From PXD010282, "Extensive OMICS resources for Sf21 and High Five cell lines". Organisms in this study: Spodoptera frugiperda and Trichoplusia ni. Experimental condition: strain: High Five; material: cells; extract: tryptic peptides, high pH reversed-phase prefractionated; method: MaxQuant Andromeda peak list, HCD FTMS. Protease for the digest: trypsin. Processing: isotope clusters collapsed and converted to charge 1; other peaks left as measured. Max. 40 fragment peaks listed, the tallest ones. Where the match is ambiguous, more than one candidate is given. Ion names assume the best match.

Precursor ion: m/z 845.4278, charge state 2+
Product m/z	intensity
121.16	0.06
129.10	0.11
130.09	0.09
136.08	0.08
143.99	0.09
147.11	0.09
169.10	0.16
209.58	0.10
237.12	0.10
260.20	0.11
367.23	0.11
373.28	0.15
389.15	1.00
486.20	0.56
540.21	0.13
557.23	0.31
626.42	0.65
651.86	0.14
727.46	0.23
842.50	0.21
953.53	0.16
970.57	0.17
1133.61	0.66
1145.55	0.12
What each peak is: 147.11 is y1 +K, 260.20 is y2 +L, 373.28 is y3 +L, 626.42 is y6 +PGV, 727.46 is y7 +T, 842.50 is y8 +D, 970.57 is y9 +Q, 1133.61 is y10 +Y, 389.15 is b3 +[-18.0106]-EYN, 486.20 is b4 +P, 557.23 is b5 +A, 129.10 is y1-H2O, 130.09 is y1-NH3, 953.53 is y9-NH3, 540.21 is b5-NH3, 169.10 is int PA, 367.23 is int PGVL, 136.08 is immonium Y
Interpretation: [-18.0106]-EYNPAYQDTPGVLLK
Confidence: 75%
Could also be: another sequence or form [25%]